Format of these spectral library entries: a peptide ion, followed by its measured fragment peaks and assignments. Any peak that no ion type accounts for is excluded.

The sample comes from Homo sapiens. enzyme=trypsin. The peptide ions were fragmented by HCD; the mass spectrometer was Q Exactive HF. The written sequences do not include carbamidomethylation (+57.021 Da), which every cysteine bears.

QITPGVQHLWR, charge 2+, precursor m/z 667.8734
175.119 36 y1
214.155 40 a2
224.140 16 b2-H2O
225.124 7 b2-NH3
242.150 20 b2
325.187 19 b3-H2O
326.171 17 b3-NH3
343.198 12 b3
361.199 14 y2
448.250 7 y7++
474.282 8 y3
496.775 58 y8++
547.299 13 y9++
611.341 15 y4
658.866 17 parent-H2O++
739.400 20 y5
895.490 14 y7
992.542 100 y8
1093.589 42 y9
Confidence: 0.99